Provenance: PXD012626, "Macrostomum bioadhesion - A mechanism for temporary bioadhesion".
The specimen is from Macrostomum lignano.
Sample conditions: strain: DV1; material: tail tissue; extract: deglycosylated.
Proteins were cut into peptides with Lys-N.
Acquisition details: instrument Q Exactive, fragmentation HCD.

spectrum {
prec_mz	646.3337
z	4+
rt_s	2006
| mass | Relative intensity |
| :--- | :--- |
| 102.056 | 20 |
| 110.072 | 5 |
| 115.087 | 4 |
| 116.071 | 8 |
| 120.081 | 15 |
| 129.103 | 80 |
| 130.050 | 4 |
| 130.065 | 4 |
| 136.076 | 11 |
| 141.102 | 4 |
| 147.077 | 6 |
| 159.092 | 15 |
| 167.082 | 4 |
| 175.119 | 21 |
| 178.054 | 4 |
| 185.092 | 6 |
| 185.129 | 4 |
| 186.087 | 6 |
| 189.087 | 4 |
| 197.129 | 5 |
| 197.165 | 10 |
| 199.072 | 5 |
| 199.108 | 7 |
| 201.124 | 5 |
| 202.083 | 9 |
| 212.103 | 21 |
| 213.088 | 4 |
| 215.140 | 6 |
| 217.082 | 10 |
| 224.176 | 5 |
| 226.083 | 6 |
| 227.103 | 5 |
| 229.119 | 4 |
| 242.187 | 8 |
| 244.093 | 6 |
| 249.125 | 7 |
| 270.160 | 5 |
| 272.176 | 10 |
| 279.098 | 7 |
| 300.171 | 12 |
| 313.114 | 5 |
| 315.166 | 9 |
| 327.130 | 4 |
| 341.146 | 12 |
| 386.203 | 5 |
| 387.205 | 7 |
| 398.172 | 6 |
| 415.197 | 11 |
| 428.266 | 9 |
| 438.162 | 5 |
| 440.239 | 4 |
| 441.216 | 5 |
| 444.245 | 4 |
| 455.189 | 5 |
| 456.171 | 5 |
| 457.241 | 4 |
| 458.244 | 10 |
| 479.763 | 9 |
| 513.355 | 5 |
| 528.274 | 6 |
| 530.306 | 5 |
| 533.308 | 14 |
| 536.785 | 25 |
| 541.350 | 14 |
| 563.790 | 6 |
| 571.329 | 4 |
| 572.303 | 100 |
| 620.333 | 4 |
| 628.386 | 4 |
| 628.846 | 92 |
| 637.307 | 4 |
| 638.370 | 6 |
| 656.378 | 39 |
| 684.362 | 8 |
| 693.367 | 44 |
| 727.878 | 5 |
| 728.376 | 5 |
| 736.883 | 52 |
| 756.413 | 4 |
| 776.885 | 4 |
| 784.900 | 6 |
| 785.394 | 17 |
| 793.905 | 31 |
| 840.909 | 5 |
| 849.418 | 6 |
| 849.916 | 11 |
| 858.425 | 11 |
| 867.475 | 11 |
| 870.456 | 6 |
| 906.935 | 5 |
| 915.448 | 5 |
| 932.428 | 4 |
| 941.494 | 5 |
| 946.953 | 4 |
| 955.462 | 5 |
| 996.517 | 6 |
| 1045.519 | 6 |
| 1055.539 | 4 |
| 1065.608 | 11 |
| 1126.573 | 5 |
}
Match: KIWLDPNENSEIANANSRQNIR (0.99)
Modified residues: none
Molecular formula: C109H176N36O37
Error: +2.3 ppm
Observed mass: 2581.306 Da
Residues the ladder does not order: K1-I2, N16-R18, Q19-I21
Fragment matches:
mz,ion
102.06,Imm-E
159.09,Imm-W
175.12,y1
185.09,DP-CO internal
185.13,IA internal
186.09,AN internal
189.09,SE-CO internal
199.07,SE-H2O internal
201.12,LD-CO internal
202.08,NS internal
212.10,PN internal
213.09,DP internal
217.08,SE internal
224.18,b2-H2O
226.08,NE-H2O internal
229.12,LD internal
242.19,b2
244.09,NE internal
272.18,IW-CO internal
300.17,IW internal
327.13,DPN internal
341.15,PNE internal
415.20,WLD internal
428.27,b3
444.25,y7^2
455.19,PNEN internal
456.17,DPNE internal
479.76,y8^2
513.36,a4
528.27,y9-NH3^2
530.31,y4
536.79,y9^2
541.35,b4
563.79,y10-NH3^2
572.30,y10^2
620.33,y11-NH3^2
628.39,a5
628.85,y11^2
638.37,b5-H2O
656.38,b5
684.36,y12-H2O^2
693.37,y12^2
727.88,y13-H2O^2
728.38,y13-NH3^2
736.88,y13^2
756.41,y6-NH3
784.90,y14-H2O^2
785.39,y14-NH3^2
793.91,y14^2
849.42,y15-H2O^2
849.92,y15-NH3^2
858.43,y15^2
867.48,b7
870.46,y7-NH3
906.94,y16-NH3^2
915.45,y16^2
941.49,y8-NH3
955.46,y17-NH3^2
996.52,b8
1055.54,y9-NH3
1126.57,y10-NH3